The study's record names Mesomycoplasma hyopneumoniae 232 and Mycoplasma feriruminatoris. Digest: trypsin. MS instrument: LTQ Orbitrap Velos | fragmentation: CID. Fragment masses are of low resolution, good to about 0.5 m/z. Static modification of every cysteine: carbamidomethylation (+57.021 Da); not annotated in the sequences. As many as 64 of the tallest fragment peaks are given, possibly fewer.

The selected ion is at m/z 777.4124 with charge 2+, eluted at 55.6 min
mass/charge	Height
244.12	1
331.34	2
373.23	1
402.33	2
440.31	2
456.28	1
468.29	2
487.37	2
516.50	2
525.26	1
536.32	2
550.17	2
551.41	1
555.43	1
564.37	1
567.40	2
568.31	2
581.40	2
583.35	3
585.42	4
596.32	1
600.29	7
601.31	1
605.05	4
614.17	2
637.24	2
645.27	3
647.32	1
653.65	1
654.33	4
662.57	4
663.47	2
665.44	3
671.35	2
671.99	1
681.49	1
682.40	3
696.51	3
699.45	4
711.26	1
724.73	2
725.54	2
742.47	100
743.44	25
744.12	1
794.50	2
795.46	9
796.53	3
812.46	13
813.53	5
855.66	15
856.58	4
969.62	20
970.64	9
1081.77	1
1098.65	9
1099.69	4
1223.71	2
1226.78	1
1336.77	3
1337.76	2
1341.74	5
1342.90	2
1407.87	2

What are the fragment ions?
742.47 -> y7; 743.44 -> y7+i; 969.62 -> y9; 855.66 -> y8; 812.46 -> b7; 970.64 -> y9+i; 1098.65 -> y10; 795.46 -> b7-NH3; 1341.74 -> y12; 813.53 -> b7+i; 605.05 -> y11-H2O^2; 856.58 -> y8+i; 585.42 -> b5; 1099.69 -> y10+i; 662.57 -> y12-H2O^2; 699.45 -> b6; 1336.77 -> b12; 682.40 -> b6-NH3; 796.53 -> b7-NH3+i; 1342.90 -> y12+i; 1337.76 -> b12+i; 614.17 -> y11^2; 725.54 -> y7-NH3; 1407.87 -> b13; 331.34 -> y3; 402.33 -> y4; 1223.71 -> b11

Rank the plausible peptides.
LVDQENLPENAIAK
Match probability: 99%

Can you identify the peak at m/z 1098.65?
m/z 1098.65 = y10; the last 10 residues (ENLPENAIAK), charge 1+.

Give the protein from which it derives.
Lipoprotein (mhp377, Q600S7, Mesomycoplasma hyopneumoniae), residues 427 to 440.